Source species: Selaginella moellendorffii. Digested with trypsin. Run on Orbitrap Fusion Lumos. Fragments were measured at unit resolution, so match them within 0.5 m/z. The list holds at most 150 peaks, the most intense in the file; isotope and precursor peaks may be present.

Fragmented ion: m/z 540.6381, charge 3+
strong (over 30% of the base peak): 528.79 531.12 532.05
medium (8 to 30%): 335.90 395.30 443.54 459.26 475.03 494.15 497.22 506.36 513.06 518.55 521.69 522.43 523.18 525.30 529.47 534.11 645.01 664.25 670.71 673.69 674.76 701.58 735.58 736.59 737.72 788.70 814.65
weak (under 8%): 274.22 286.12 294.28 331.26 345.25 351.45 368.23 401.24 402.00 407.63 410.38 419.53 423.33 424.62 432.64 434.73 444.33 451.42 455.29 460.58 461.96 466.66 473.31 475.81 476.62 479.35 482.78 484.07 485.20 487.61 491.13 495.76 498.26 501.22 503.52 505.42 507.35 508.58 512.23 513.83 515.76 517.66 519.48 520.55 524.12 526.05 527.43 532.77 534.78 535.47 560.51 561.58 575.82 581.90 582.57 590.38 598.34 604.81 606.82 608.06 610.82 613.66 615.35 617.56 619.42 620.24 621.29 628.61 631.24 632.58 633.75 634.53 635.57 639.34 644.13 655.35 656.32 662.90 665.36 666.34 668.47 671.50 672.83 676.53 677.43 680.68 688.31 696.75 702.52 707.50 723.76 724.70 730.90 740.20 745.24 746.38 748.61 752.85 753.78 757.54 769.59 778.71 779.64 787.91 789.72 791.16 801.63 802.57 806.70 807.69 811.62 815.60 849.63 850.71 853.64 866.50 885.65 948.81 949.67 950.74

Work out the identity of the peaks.
737.72: b13++ or y13-H2O++
701.58: b6
664.25: b12++
525.30: y9++
735.58: y6
518.55: y4-NH3
443.54: b8++
814.65: b7
494.15: b9++
736.59: y6 13C
702.52: b6 13C
634.53: y5
885.65: b8
815.60: b7 13C

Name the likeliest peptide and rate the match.
KLQSDELATVQLFK
Match probability: 0.99
Other contenders: -